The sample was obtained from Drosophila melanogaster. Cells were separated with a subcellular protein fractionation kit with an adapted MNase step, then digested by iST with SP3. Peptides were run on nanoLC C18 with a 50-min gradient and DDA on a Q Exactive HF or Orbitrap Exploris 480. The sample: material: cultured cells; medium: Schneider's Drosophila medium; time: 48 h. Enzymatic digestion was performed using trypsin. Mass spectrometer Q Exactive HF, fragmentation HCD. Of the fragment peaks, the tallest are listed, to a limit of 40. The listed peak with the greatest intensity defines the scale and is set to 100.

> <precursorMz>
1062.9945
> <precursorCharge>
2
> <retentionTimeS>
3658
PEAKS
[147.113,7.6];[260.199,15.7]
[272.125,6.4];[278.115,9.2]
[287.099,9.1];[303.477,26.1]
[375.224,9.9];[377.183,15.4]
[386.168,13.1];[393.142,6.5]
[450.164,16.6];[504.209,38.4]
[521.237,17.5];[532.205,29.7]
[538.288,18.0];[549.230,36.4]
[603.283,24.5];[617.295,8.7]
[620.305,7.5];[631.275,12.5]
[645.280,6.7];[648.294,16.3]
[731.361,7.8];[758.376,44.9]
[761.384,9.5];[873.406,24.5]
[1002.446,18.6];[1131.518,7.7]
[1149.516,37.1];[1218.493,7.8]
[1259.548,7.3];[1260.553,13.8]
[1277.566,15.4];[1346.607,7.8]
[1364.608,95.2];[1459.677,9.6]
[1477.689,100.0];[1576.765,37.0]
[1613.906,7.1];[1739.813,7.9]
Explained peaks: 147.113 is y(1); 260.199 is y(2); 272.125 is b(3); 278.115 is int. NY; 287.099 is int. GDN; 375.224 is y(3); 377.183 is int. NYV; 386.168 is b(4); 393.142 is int. DNY; 450.164 is int. GDNY; 521.237 is a(5); 532.205 is b(5)-NH3; 538.288 is y(4); 549.230 is b(5); 620.305 is a(6); 631.275 is b(6)-NH3; 648.294 is b(6); 758.376 is y(6); 761.384 is b(7); 873.406 is y(7); 1002.446 is y(8); 1131.518 is y(9)-H2O; 1149.516 is y(9); 1259.548 is y(10)-H2O; 1260.553 is y(10)-NH3; 1277.566 is y(10); 1346.607 is y(11)-H2O; 1364.608 is y(11); 1459.677 is y(12)-H2O; 1477.689 is y(12); 1576.765 is y(13); 1739.813 is y(14)
Possible identities:
* VGDNYVLSQFEDGYYDLK, probability 0.99
Mods: none
Elemental formula: C97H137N21O33
Share of listed intensity explained: 84%
Protein match: alpha-glucosidase (CD98hc, A0A0B4KGE4)
Protein positions: 302-319
Organism: Drosophila melanogaster